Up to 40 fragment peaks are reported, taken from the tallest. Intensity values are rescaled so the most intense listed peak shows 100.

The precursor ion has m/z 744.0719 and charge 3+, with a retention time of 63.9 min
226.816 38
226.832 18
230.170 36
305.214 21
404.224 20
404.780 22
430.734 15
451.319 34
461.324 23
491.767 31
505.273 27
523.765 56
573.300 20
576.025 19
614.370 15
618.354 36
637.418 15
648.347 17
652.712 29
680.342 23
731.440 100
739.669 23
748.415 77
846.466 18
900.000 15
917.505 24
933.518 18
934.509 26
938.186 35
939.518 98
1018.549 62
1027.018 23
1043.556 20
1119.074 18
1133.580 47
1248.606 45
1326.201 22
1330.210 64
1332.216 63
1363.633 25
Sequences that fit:
* (+304.21)-AM(+15.99)LHSGEVVDFSSVK(+304.21) - probable, 90%
Modified residues: a TMTpro tag on the N-terminus, oxidation on M2 and a TMTpro tag on K15
Molecular formula: C86[13C]14H162N20[15N]4O30S
Mass error: -1.0 ppm
Intensity explained: 18%
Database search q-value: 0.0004
Protein: thymidine phosphorylase (pdp, Q6MGR7)
Location: 63-77
Organism: Bdellovibrio bacteriovorus
Neutral mass: 2229.194 Da
Residues the ladder does not order: A1-S5, G6-E7, V9-D10, F11-S12, S13-V14
Ions assigned:
intact tag: 305.21
b5^2: 430.73
y1: 451.32
b2-18: 505.27
b7^2: 523.77
b8^2: 573.30
b3-18: 618.35
y3: 637.42
b10^2: 680.34

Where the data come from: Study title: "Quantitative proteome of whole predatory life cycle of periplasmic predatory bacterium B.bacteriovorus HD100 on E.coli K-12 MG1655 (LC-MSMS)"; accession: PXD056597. Species sampled: Bdellovibrio bacteriovorus HD100. Conditions of this sample: strain: HD100 and K-12 MG1655; material: cell pellet; genotype: wild type; medium: Ca/HEPES buffer. Digestion enzyme: trypsin. Data acquired on Orbitrap Fusion Lumos.